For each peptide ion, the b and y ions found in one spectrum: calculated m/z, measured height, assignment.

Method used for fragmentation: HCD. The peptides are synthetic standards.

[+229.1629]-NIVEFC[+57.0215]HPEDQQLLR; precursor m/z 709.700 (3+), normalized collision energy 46
(175.119 40)(y1) (288.203 6)(y2) (344.213 83)(b1) (401.287 5)(y3)
(457.297 100)(b2) (529.346 5)(y4) (556.366 63)(b3) (657.404 49)(y5)
(685.408 96)(b4) (772.431 12)(y6) (832.477 19)(b5) (901.474 14)(y7)
(992.507 5)(b6) (998.527 23)(y8) (1135.585 2)(y9)

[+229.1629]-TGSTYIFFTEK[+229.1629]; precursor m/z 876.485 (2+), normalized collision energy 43
(331.218 36)(b1) (376.276 73)(y1) (388.239 31)(b2) (475.271 52)(b3)
(505.318 25)(y2) (576.319 84)(b4) (606.366 36)(y3) (711.379 64)(y10^2)
(739.382 100)(b5) (753.434 20)(y4) (852.466 47)(b6) (900.503 18)(y5)
(999.535 19)(b7) (1013.587 6)(y6)

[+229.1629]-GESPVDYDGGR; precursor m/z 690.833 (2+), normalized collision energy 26
(175.119 6)(y1) (287.192 3)(b1) (289.162 100)(y3) (404.189 2)(y4)
(416.234 16)(b2) (503.266 12)(b3) (567.252 79)(y5) (699.387 9)(b5)
(814.414 83)(b6) (878.400 8)(y8) (965.432 12)(y9) (977.478 4)(b7)
(1092.505 80)(b8) (1094.475 2)(y10) (1149.526 2)(b9) (1206.548 5)(b10)

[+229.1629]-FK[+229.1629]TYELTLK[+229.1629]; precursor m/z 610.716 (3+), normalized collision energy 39
(367.752 17)(b2^2) (376.276 100)(y1) (377.239 13)(b1) (418.276 28)(b3^2)
(489.360 39)(y2) (499.807 30)(b4^2) (564.329 100)(b5^2) (590.407 49)(y3)
(620.871 39)(b6^2) (671.395 31)(b7^2) (703.492 27)(y4) (727.455 14)(y8^2)
(727.937 12)(b8^2) (734.497 2)(b2) (832.534 13)(y5) (835.544 2)(b3)
(995.597 8)(y6) (998.608 2)(b4) (1096.645 7)(y7) (1127.650 6)(b5)
(1240.734 3)(b6) (1341.782 3)(b7)

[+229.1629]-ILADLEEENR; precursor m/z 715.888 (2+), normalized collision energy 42
(175.119 55)(y1) (289.162 47)(y2) (343.254 63)(b1) (418.204 22)(y3)
(456.338 33)(b2) (527.375 14)(b3) (547.247 27)(y4) (642.402 100)(b4)
(676.290 6)(y5) (755.486 25)(b5) (789.374 63)(y6) (884.529 25)(b6)
(904.401 8)(y7) (975.438 13)(y8) (1013.572 9)(b7) (1088.522 21)(y9)
(1142.614 2)(b8)

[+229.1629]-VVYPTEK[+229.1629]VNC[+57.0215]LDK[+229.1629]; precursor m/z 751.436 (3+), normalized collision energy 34
(329.239 100)(b1) (376.276 71)(y1) (428.307 77)(b2) (491.303 14)(y2)
(591.370 40)(b3) (604.387 9)(y3) (638.389 8)(b7^2) (667.897 5)(y7^2)
(687.924 4)(b8^2) (688.423 4)(b4) (732.418 2)(y8^2) (744.945 3)(b9^2)
(764.417 11)(y4) (782.942 2)(y9^2) (789.471 3)(b5) (831.468 24)(y10^2)
(878.460 22)(y5) (913.000 13)(y11^2) (918.513 8)(b6) (939.016 6)(b12^2)
(962.534 6)(y12^2) (977.529 13)(y6) (1334.787 4)(y7) (1661.930 5)(y10)